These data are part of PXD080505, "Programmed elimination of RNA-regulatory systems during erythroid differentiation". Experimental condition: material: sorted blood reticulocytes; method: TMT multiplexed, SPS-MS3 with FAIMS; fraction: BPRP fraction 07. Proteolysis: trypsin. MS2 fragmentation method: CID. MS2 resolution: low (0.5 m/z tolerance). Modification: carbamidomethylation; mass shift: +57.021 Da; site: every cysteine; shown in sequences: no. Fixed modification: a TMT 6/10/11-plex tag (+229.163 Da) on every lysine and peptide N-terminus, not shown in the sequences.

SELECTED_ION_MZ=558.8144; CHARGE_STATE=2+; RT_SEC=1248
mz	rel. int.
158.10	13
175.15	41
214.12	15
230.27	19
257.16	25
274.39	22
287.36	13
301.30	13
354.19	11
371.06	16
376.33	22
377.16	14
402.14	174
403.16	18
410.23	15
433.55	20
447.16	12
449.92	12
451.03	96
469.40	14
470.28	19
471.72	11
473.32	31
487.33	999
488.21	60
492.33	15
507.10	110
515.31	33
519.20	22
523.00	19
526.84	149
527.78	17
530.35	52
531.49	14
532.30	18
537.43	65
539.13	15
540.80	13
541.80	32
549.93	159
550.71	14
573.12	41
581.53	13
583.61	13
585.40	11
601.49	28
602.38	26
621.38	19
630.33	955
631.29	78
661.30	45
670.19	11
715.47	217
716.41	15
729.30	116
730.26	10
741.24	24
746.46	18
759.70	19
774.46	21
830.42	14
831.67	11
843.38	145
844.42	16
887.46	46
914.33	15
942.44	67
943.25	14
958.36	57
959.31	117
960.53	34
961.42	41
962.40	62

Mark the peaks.
y1 175.15; y2-17 257.16; y2 274.39; b2 402.14; b2 iso1 403.16; y4 487.33; y4 iso1 488.21; b3 515.31; precursor-18^2 549.93; b4 630.33; b4 iso1 631.29; y6 715.47; y6 iso1 716.41; b5 729.30; b5 iso1 730.26; b6 843.38; b6 iso1 844.42; b7 942.44; b7 iso1 943.25

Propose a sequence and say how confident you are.
GDLDVNVR
Confidence in the match: 99%